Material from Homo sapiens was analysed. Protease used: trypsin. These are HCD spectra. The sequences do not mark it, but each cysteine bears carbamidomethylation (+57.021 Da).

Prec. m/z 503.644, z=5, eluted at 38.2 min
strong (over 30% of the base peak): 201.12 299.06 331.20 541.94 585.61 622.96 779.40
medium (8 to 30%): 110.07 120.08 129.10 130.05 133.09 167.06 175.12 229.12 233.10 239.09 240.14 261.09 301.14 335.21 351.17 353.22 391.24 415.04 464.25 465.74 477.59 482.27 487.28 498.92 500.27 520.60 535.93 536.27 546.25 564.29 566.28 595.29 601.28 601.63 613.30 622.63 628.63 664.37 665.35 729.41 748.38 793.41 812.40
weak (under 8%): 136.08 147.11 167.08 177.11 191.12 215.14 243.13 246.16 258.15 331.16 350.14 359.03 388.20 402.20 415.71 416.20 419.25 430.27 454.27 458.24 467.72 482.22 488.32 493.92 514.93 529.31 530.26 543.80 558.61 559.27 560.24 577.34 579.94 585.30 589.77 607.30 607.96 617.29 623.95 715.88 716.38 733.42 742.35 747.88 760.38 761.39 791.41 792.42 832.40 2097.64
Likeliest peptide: EKLEMEMEAARHEHQVM[+15.9949]LMR
Assignment confidence: 0.95
Mods: oxidation on M17 | Calculated monoisotopic mass: 2513.1647 Da | Share of listed intensity explained: 28% | Bonds covered: 14 of 19 | From protein: Non-POU domain-containing octamer-binding protein (NONO, Q15233) | Organism: Homo sapiens | Residues the ladder does not order: E1-K2, L3-E4, A10-H12, L18-M19
Ions assigned: 110.07: H immonium; 175.12: y1; 177.11: b3-H2O++; 240.14: b2-H2O; 258.15: b2; 353.22: b3-H2O; 419.25: y3; 465.74: y7++; 482.27: b4-H2O; 498.92: y12+++; 500.27: b4; 530.26: y8++; 541.94: y13+++; 546.25: b9++; 566.28: y4; 585.61: y14+++; 613.30: b5-H2O; 617.29: b15+++; 628.63: y15+++; 665.35: y5; 715.88: y12-CH4SO++; 716.38: y12-CH4SO++ isotope; 729.41: y6-CH4SO; 742.35: b6-H2O; 747.88: y12++; 793.41: y6; 812.40: y13++